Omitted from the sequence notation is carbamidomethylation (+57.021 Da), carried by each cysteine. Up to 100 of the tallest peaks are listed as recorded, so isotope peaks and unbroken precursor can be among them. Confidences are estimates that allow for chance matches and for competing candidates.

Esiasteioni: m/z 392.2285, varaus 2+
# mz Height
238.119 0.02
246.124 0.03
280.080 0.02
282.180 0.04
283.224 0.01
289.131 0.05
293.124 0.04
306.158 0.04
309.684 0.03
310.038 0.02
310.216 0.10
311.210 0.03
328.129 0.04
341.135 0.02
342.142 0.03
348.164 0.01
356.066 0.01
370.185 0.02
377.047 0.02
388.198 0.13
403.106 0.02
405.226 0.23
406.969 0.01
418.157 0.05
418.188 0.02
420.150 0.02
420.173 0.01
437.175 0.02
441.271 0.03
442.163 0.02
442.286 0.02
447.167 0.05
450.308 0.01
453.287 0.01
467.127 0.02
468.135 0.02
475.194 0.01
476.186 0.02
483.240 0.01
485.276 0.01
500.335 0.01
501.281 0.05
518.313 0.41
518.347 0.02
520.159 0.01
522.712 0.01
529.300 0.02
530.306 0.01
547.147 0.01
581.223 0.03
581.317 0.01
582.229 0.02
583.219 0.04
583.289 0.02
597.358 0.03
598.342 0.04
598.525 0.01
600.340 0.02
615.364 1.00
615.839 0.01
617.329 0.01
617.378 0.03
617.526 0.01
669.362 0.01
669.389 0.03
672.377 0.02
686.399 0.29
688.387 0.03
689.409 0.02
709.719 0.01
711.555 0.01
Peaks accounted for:
| m/z | ion |
|---|---|
| 306.158 | y2 |
| 405.226 | y3 |
| 518.313 | y4 |
| 615.364 | y5 |
| 686.399 | y6 |
| 289.131 | y2-NH3 |
| 388.198 | y3-NH3 |
| 501.281 | y4-NH3 |
| 598.342 | y5-NH3 |
| 282.180 | int API |
Candidates, best first: {"PAPIVMR": "99%"}
PTMs: none
Monoisotopic mass: 782.4473 Da
Matched intensity: 64%
Protein match: Methyltransferase (CCNA_01246, A0A0H3C7H4)
Organism: Caulobacter vibrioides
Cleavage: one end was not made by the enzyme

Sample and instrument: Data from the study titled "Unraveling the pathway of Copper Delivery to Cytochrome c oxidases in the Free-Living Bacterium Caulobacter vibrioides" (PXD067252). Organism(s): Caulobacter vibrioides NA1000. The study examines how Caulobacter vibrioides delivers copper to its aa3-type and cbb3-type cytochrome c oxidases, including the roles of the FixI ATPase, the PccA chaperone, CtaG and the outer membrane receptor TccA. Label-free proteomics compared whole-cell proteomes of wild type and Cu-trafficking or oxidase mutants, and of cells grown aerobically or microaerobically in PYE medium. The sample: strain: NA1000; material: whole cells. Proteolysis: trypsin. Run on timsTOF Pro.